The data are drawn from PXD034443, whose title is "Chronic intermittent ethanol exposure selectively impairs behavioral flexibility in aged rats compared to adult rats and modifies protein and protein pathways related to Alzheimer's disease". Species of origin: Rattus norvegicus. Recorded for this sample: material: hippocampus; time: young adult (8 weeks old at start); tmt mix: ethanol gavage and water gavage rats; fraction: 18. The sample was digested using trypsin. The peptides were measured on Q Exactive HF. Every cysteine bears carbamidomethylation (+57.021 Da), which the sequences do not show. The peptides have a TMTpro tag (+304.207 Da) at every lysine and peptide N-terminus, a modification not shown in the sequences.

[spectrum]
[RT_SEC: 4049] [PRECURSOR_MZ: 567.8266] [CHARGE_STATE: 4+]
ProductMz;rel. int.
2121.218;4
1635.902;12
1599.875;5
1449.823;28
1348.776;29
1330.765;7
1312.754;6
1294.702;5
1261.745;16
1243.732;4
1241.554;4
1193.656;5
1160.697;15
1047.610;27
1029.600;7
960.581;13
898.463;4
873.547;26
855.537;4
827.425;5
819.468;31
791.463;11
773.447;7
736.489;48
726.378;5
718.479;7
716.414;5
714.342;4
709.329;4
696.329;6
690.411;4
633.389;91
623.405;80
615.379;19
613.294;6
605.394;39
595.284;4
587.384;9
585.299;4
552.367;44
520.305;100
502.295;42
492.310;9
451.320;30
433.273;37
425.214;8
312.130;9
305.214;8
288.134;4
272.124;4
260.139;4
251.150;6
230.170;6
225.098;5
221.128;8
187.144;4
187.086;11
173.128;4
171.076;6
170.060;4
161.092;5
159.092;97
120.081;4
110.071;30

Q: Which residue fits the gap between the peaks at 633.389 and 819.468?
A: Difference 186.079, in line with tryptophan (W) (residue mass 186.079).

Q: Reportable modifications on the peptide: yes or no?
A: Nope.

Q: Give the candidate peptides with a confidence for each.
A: QSIWTSTISSHLATK, probability 0.99

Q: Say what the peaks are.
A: b2 at 520.305, imm W at 159.092, b3 at 633.389, y3 at 623.405, y4 at 736.489, y2 at 552.367, b2-H2O at 502.295, a3 at 605.394, b1 at 433.273, b4 at 819.468, y1 at 451.320, imm H at 110.071, y10 at 1348.776, y11 at 1449.823, y7 at 1047.610, y5 at 873.547, b3-H2O at 615.379, y9 at 1261.745, y8 at 1160.697, y6 at 960.581, y12 at 1635.902, int. SSH at 312.130, a2 at 492.310, whole tag at 305.214, int. ISSH at 425.214, y10-H2O at 1330.765, y7-H2O at 1029.600, y4-H2O at 718.479, int. HL at 251.150, int. SH at 225.098, y11-H2O²⁺ at 716.414, int. WT at 288.134, y5-H2O at 855.537, y9-H2O at 1243.732, int. WT-CO at 260.139

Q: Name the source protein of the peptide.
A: Dihydropteridine reductase (Qdpr, P11348), residues 107 to 121.